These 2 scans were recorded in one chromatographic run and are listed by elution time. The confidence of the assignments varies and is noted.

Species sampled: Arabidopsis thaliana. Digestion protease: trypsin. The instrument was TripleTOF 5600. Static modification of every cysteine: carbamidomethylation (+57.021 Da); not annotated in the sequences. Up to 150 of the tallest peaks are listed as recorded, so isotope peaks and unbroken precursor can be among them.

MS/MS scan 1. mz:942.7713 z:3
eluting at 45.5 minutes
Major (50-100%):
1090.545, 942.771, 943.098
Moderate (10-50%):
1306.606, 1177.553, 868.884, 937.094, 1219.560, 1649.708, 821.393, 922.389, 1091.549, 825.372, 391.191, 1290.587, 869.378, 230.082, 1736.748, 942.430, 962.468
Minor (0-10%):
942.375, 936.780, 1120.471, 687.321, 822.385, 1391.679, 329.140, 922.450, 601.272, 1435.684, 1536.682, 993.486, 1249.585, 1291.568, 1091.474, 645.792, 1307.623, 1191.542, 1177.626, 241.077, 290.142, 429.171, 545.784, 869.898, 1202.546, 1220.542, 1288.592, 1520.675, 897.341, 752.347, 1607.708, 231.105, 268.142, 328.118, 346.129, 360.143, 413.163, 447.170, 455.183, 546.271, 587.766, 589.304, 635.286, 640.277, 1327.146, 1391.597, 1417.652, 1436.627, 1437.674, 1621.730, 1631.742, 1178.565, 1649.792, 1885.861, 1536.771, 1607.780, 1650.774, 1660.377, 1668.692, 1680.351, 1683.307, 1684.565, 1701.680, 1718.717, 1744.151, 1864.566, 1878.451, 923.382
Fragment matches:
290.142: y2
391.191: y3
821.393: y7
922.450: y8
993.486: y9
1090.545: y10
1177.553: y11
1306.606: y12
1536.682: y14
1607.708: y15
1249.585: y23 2+
1288.592: y12-H2O
1417.652: y13-H2O
1290.587: y24-NH3 2+
601.272: b11-NH3 2+
687.321: b13-NH3 2+
1631.742: b15-NH3
1718.717: b16-NH3
1885.861: b18-H2O
936.780: precursor-NH3 3+
942.430: precursor 3+
447.170: internal TEES
942.771: precursor 3+ iso1
943.098: precursor 3+ iso2
1091.549: y10 iso1
1178.565: y11 iso1
Candidate sequences:
  NNVPEHETPTVATEESPATTTEVTDR with an M+1 precursor, 0.90
Modifications: none
Chemical formula: C116H185N33O49
Bonds covered: 11 of 25
Measured neutral mass: 2825.292 Da (M+1 peak)

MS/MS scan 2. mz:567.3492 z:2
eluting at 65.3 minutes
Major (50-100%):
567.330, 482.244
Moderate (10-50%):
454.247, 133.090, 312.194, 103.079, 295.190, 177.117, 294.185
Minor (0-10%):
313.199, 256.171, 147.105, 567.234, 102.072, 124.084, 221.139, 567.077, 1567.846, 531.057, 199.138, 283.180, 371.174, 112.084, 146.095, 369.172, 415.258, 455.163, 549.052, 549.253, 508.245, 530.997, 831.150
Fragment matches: no assignments
Candidate sequences: unidentified
Measured neutral mass: 1132.684 Da